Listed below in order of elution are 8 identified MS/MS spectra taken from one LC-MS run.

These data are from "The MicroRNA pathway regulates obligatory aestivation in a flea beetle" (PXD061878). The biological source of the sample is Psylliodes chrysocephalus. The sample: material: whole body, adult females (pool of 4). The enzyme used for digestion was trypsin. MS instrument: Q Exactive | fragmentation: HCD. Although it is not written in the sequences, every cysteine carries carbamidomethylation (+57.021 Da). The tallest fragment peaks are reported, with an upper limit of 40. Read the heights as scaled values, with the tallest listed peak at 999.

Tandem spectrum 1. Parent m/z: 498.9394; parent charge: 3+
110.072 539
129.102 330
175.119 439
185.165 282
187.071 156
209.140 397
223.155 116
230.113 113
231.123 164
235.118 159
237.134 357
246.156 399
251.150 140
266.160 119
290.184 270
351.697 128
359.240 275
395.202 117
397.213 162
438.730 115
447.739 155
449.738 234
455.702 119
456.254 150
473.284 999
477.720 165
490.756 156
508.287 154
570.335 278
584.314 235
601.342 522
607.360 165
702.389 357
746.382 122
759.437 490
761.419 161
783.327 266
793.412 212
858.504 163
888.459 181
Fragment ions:
  110.072 H immonium
  175.119 y1
  187.071 int. GE
  230.113 int. TQ
  246.156 y2
  266.160 b2
  351.697 y6^2+
  359.240 y3
  395.202 b3
  397.213 b7^2+
  438.730 b8-H2O^2+
  447.739 b8^2+
  456.254 y4-NH3
  473.284 y4
  508.287 b4
  584.314 y5-NH3
  601.342 y5
  607.360 b5
  702.389 y6
  793.412 b7
  888.459 y8
Proposed sequence: KHEIVGETQNLAR
Posterior probability: 99%
Protein: Uncharacterized protein (PSYICH_LOCUS7382, A0A9P0GE83)
Residues: 226-238
Neutral mass: 1493.796 Da
Residues whose order the peaks leave open: K1-H2, G6-E7

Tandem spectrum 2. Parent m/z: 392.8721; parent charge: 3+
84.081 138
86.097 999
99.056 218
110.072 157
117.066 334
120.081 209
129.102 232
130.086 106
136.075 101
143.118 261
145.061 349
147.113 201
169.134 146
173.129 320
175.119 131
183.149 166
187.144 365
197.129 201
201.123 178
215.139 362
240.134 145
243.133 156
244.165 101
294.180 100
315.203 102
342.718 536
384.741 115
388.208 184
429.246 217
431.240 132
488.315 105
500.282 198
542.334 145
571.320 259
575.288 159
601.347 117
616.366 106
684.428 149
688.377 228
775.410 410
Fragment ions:
  84.081 K-NH3 immonium
  86.097 L/I immonium
  110.072 H immonium
  117.066 a2
  120.081 F immonium
  129.102 y1-H2O
  130.086 y1-NH3
  145.061 b2
  147.113 y1
  388.208 y7^2+
  601.347 y5
  688.377 y6
  775.410 y7
Proposed sequence: GSGSISSGFHLK
Posterior probability: 90%
Protein: Uncharacterized protein (PSYICH_LOCUS15704, A0A9P0DBL2)
Residues: 1026-1037
Neutral mass: 1175.594 Da
Residues whose order the peaks leave open: G1-S2, G3-I5, G8-L11

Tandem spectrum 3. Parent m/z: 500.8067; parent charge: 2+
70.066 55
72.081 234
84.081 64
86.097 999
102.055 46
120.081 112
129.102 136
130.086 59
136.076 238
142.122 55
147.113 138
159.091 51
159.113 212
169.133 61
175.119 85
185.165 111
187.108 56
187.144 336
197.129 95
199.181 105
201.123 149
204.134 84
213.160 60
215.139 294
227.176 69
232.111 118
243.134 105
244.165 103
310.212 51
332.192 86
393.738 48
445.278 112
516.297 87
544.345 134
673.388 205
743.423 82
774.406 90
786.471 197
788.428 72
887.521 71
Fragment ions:
  72.081 V immonium
  84.081 K-NH3 immonium
  86.097 L/I immonium
  102.055 E immonium
  129.102 y1-H2O
  130.086 y1-NH3
  147.113 y1
  185.165 int. VL-CO
  187.108 y2-NH3
  187.144 a2
  197.129 b2-H2O
  204.134 y2
  213.160 int. VL
  215.139 b2
  243.134 int. IE
  310.212 b3-H2O
  332.192 y3
  393.738 y7^2+
  445.278 y4
  544.345 y5
  673.388 y6
  786.471 y7
  887.521 y8
Proposed sequence: LTIEVLQGK
Posterior probability: 99%
Protein: Protein kinase C (PSYICH_LOCUS7950, A0A9P0GDU6)
Residues: 177-185
Neutral mass: 999.599 Da
Residues whose order the peaks leave open: none

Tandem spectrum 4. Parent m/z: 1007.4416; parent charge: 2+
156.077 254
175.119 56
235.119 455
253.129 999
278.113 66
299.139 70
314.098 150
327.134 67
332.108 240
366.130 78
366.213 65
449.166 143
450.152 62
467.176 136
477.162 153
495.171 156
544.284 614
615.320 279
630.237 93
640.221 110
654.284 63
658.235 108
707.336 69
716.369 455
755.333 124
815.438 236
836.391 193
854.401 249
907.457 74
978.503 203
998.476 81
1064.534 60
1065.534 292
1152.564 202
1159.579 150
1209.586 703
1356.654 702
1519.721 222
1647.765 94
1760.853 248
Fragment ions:
  175.119 y1
  299.139 int. YY-CO
  314.098 b3-H2O
  327.134 int. YY
  332.108 b3
  366.130 int. SDY
  467.176 a4
  477.162 b4-H2O
  495.171 b4
  544.284 y5
  615.320 y6
  630.237 a5
  640.221 b5-H2O
  658.235 b5
  716.369 y7
  815.438 y8
  978.503 y9
  1065.534 y10
  1152.564 y11
  1209.586 y12
  1356.654 y13
  1519.721 y14
Proposed sequence: ESDYYFGSSYVTAPNGTR
Posterior probability: 99%
Protein: Beta-ureidopropionase (PSYICH_LOCUS4799, A0A9P0G6J3)
Residues: 308-325
Neutral mass: 2012.869 Da
Residues whose order the peaks leave open: E1-D3, P14-T17

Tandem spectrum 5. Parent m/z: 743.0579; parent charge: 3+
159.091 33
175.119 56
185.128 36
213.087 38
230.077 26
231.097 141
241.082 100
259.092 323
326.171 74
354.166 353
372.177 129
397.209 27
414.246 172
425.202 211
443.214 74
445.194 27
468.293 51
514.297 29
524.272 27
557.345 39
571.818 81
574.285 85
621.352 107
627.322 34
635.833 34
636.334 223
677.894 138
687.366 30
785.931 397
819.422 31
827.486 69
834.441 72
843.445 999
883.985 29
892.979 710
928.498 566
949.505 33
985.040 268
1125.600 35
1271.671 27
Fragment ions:
  175.119 y1
  185.128 int. LA
  230.077 int. DN
  231.097 a2
  241.082 b2-H2O
  259.092 b2
  354.166 b3-H2O
  372.177 b3
  414.246 y7^2+
  425.202 b4-H2O
  443.214 b4
  445.194 int. DSEI
  524.272 b5-H2O
  557.345 y5
  571.818 y10^2+
  621.352 y11^2+
  677.894 y12^2+
  785.931 y14^2+
  827.486 y7
  834.441 y15-H2O^2+
  843.445 y15^2+
  892.979 y16^2+
  928.498 y17^2+
  985.040 y18^2+
  1125.600 y10-NH3
Proposed sequence: EELAVDSEIVSLDNRPVVSR
Posterior probability: 99%
Protein: Apolipophorin (PSYICH_LOCUS3168, A0A9P0CET2)
Residues: 2344-2363
Neutral mass: 2226.152 Da
Residues whose order the peaks leave open: S7-E8, S11-D13, N14-R15, P16-S19

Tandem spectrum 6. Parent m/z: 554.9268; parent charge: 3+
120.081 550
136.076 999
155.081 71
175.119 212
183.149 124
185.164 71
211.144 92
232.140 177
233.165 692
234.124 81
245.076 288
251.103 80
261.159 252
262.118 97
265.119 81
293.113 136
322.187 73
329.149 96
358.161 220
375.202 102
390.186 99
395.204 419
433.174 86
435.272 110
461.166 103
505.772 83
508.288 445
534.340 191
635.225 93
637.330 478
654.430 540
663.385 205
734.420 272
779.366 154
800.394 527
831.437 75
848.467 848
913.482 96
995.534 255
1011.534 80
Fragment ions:
  136.076 Y immonium
  175.119 y1
  232.140 y2
  395.204 y3
  461.166 b4-H2O
  505.772 y8^2+
  508.288 y4
  635.225 b6-H2O
  637.330 y5
  800.394 y6
  913.482 y7
Proposed sequence: EADYSSPLYEIYGR
Posterior probability: 99%
Protein: GH18 domain-containing protein (PSYICH_LOCUS14918, A0A9P0D5I4)
Residues: 286-299
Neutral mass: 1661.759 Da
Residues whose order the peaks leave open: E1-S6

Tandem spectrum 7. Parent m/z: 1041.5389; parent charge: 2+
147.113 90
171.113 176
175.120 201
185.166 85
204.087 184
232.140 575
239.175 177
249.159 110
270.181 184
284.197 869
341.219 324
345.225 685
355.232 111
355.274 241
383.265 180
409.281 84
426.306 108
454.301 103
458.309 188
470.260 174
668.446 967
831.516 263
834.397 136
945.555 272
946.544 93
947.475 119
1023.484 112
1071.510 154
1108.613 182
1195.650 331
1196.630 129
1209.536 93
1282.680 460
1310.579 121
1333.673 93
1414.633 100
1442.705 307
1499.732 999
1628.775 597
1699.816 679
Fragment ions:
  171.113 b2
  175.120 y1
  232.140 y2
  270.181 int. GLV
  284.197 b3
  341.219 int. GLVA
  345.225 y3
  383.265 b4
  426.306 a5
  454.301 b5
  458.309 y4
  668.446 y6
  831.516 y7
  945.555 y8
  947.475 y17-H2O^2+
  1108.613 y9
  1195.650 y10
  1282.680 y11
  1414.633 b13
  1442.705 y12
  1499.732 y13
  1628.775 y14
  1699.816 y15
Proposed sequence: LGLVAEGCSSYNYPLILGR
Posterior probability: 99%
Protein: Enoyl-CoA hydratase (PSYICH_LOCUS9402, A0A9P0D2G0)
Residues: 131-149
Neutral mass: 2081.063 Da
Residues whose order the peaks leave open: L1-G2, P14-L15

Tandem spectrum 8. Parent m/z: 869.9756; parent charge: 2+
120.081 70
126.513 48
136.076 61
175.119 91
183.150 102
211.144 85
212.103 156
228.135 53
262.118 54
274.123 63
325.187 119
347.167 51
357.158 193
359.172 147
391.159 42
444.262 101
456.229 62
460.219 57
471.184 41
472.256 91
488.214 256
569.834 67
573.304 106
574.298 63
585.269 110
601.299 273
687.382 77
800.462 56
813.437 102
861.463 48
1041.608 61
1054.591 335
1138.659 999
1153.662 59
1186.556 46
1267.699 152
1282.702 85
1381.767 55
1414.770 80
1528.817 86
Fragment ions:
  120.081 F immonium
  175.119 y1
  183.150 a2
  211.144 b2
  212.103 int. PN
  228.135 int. QV
  262.118 int. NF
  325.187 b3
  347.167 y3
  359.172 int. PNF
  391.159 int. NFE
  444.262 a4
  472.256 b4
  488.214 int. PNFE
  569.834 y11^2+
  573.304 a5
  574.298 y5
  585.269 int. PNFEP
  601.299 b5
  687.382 y6
  800.462 y7
  813.437 y15^2+
  861.463 precursor-NH3^2+
  1041.608 y10
  1138.659 y11
  1267.699 y12
  1414.770 y13
  1528.817 y14
Proposed sequence: LPNFEPGLAILQVGDR
Posterior probability: 99%
Protein: C-1-tetrahydrofolate synthase, cytoplasmic (PSYICH_LOCUS15104, A0A9P0GLG2)
Residues: 62-77
Neutral mass: 1737.937 Da
Residues whose order the peaks leave open: G7-A9, Q12-V13, G14-D15